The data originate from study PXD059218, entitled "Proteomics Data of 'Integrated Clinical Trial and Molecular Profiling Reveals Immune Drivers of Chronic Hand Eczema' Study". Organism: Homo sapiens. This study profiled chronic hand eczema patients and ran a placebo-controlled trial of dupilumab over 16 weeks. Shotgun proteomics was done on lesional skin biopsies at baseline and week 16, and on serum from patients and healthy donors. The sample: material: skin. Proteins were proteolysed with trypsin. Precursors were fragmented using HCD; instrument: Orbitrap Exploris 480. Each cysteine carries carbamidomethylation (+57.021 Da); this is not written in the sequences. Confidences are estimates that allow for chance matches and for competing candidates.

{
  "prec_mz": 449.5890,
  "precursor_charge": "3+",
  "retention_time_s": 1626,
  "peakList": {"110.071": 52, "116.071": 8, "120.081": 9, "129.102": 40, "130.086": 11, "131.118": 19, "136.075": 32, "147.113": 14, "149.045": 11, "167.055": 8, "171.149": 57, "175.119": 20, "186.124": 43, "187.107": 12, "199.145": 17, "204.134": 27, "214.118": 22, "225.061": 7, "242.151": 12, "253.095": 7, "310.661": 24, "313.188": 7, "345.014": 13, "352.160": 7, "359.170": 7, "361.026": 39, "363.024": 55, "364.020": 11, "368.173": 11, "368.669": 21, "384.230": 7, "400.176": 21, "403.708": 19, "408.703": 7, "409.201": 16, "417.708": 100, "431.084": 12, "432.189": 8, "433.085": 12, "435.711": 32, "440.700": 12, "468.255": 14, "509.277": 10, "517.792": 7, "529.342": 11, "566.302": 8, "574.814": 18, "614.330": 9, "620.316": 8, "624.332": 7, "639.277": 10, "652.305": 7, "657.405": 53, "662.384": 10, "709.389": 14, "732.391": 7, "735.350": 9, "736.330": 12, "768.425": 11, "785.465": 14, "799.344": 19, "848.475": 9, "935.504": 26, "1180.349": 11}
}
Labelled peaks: 147.11 (y1 +K) | 204.13 (y2 +G) | 848.48 (y8) | 935.50 (y9 +S) | 468.26 (y9++) | 517.79 (y10++ +V) | 574.81 (y11++ +N) | 199.15 (b2 +VV) | 313.19 (b3 +N) | 129.10 (y1-H2O) | 130.09 (y1-NH3) | 186.12 (y2-H2O) | 187.11 (y2-NH3) | 509.28 (y10-NH3++) | 566.30 (y11-NH3++) | 171.15 (a2) | 110.07 (imm. H)
Candidates:
  VVNVSSVAHHIGK | 99%
Chemical formula: C59H99N19O17 | Organism: Homo sapiens | Precursor neutral mass: 1345.745 Da